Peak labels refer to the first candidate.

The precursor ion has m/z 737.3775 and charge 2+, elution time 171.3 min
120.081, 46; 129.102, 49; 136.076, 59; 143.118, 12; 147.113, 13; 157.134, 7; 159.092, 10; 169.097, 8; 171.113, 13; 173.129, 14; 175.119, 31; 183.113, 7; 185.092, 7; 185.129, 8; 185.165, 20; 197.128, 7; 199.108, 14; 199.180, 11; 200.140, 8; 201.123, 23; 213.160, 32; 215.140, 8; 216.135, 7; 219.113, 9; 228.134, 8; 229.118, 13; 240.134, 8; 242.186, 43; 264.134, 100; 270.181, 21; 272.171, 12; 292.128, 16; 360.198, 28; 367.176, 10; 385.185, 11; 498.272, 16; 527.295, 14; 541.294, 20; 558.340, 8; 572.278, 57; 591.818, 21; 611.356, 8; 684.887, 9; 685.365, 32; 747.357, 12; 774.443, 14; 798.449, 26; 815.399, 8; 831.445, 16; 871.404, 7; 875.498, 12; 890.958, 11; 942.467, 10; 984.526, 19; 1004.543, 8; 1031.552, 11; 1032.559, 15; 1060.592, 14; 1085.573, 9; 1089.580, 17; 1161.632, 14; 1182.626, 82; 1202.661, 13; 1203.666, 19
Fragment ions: 136.076 -> Imm-Y, 159.092 -> Imm-W, 171.113 -> internal-PT-CO, 175.119 -> y1, 199.108 -> internal-PT, 264.134 -> a2, 292.128 -> b2, 360.198 -> y3, 367.176 -> internal-PTW-H2O, 385.185 -> internal-PTW, 498.272 -> internal-PTWL, 572.278 -> y5, 591.818 -> y10^2+, 611.356 -> internal-PTWLL, 685.365 -> y6, 798.449 -> y7, 984.526 -> y8, 1085.573 -> y9, 1182.626 -> y10
Top hit: (+57.02)-AYPTWLLPDGQR - more likely than not, 70% or something unlisted - less likely, 30%
Precursor neutral mass: 1472.740 Da

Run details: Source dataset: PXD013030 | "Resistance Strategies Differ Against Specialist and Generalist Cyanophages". The sample: organism: Synechococcus; treatment: cyanophage infection. The digest was prepared with trypsin. Instrument: Q Exactive (fragmentation by HCD).